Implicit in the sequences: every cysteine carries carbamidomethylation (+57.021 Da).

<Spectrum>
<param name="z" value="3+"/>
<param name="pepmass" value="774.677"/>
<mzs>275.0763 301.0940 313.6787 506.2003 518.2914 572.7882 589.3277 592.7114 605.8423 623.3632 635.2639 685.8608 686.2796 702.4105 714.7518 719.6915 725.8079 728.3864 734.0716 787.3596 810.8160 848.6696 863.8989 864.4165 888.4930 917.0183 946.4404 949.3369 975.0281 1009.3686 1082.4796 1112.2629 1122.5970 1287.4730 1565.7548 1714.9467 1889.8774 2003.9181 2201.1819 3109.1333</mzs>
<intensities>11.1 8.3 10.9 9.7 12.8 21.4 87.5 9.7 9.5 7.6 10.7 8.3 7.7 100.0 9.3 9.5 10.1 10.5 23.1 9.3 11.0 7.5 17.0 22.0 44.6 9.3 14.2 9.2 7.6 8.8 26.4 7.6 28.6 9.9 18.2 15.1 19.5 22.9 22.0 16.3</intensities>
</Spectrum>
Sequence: not identified
Precursor neutral mass: 2321.009 Da

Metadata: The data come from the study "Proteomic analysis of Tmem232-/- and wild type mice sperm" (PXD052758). Sample source (organism): Mus musculus. Sample conditions: material: sperm from caudal epididymis; time: 8 weeks old; multiplexed genotypes: Tmem232 knockout and wild type. Digestion enzyme: trypsin. The instrument was timsTOF Pro. Fragment peaks have been charge-reduced to 1+ wherever their charge could be determined.